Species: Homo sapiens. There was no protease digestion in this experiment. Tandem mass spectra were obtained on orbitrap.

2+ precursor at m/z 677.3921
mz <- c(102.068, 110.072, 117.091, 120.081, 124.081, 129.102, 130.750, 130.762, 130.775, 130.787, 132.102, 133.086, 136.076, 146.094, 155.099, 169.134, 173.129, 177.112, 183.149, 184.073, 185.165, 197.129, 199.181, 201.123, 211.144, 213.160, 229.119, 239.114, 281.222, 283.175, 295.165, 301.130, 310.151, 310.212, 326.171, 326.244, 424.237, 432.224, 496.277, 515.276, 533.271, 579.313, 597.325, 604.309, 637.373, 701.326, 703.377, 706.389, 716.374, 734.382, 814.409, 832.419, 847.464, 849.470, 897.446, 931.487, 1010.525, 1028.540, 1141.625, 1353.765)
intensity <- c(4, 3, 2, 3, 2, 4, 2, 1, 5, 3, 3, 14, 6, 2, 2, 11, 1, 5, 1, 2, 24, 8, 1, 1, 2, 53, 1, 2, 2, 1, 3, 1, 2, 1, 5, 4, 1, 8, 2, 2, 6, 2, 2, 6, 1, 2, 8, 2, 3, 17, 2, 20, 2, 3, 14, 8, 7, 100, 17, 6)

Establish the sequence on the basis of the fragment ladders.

The precursor, m/z 677.3921 with charge state 2+, has neutral mass 1352.770 Da.

y-ion series, C-terminus onward, starting at 19.018 (water plus a proton):
y1 132.102: +113.084 = L/I
y2 295.165: +163.063 = Y
y3 432.224: +137.059 = H
y4 533.271: +101.047 = T
y5 604.309: +71.038 = A
y6 703.377: +99.068 = V
y7 832.419: +129.042 = E
y8 931.487: +99.068 = V
y9 1028.540: +97.053 = P
y10 1141.625: +113.085 = L/I
Step from the final y ion to the whole peptide (MH+): 212.15 = maybe L/I + V; order not shown

b ladder as read from the N-terminus, with a proton (1.007) as the base:
b2 213.160: +212.153 = maybe L/I + V; order not shown
b3 326.244: +113.084 = L/I

These steps get as far as (212.153 Da)LPVEVATHYL, leaving the gaps open. Read L as L or I.

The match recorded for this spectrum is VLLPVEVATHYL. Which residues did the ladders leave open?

VL weighs 212.152, for the gap of 212.153.
Its calculated mass is 1352.770 Da, and the precursor gives 1352.770.

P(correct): 0.99
Labelled peaks: 132.102 -> y1; 295.165 -> y2; 432.224 -> y3; 533.271 -> y4; 604.309 -> y5; 703.377 -> y6; 832.419 -> y7; 931.487 -> y8; 1028.540 -> y9; 1141.625 -> y10; 213.160 -> b2; 326.244 -> b3; 814.409 -> y7-H2O; 1010.525 -> y9-H2O; 185.165 -> a2; 169.134 -> int. PV-CO; 183.149 -> int. LP-CO; 197.129 -> int. PV; 201.123 -> int. VE-CO; 211.144 -> int. LP; 229.119 -> int. VE; 239.114 -> int. TH; 301.130 -> int. HY; 310.151 -> int. ATH; 310.212 -> int. LPV; 326.171 -> int. PVE; 496.277 -> int. PVEVA; 597.325 -> int. PVEVAT; 110.072 -> imm. H; 136.076 -> imm. Y